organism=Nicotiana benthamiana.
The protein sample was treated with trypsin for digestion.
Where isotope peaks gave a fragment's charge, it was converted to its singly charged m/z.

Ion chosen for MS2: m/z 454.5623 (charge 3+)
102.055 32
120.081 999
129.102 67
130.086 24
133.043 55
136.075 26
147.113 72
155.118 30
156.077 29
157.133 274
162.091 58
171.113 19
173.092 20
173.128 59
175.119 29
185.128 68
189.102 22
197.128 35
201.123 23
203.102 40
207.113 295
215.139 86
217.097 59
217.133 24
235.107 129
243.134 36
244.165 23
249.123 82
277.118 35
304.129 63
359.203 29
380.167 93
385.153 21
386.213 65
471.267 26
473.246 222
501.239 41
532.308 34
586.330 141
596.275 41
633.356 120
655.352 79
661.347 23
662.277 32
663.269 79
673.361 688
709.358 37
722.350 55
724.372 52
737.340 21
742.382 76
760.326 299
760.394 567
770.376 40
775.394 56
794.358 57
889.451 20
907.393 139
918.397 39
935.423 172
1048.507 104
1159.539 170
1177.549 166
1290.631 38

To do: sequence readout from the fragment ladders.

At charge 3+, a precursor m/z of 454.5623 gives a neutral mass of 1360.665 Da.

y series, reading in from the C-terminus, initial value water plus a proton (19.018):
y1 147.113: +128.095 = K
y(n) 532.308: +385.195 = a gap, not read here
y(n) 661.347: +129.039 = E
y(n) 775.394: +114.047 = N
y(n) 935.423: +160.029 = C(+57.02)
y(n) 1048.507: +113.084 = L/I
y(n) 1177.549: +129.042 = E
y(n) 1290.631: +113.082 = L/I
Subtract the last y ion from the whole peptide (MH+): 71.04 = A

Partial sequence: ALELC(+57.02)NE<385.195>K. L stands for leucine or isoleucine, which have the same mass.

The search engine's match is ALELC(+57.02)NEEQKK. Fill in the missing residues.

- EQK: calculated 385.196, observed 385.195
Whole peptide: calculated 1360.666 Da, measured 1360.665.

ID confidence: almost certain, 99%
Marked peaks:
102.055 immonium E
129.102 y1-H2O
130.086 y1-NH3
133.043 immonium C(cam)
147.113 y1
157.133 a2
185.128 b2
532.308 y4
661.347 y5
775.394 y6
918.397 y7-NH3
935.423 y7
1048.507 y8
1159.539 y9-H2O
1177.549 y9
1290.631 y10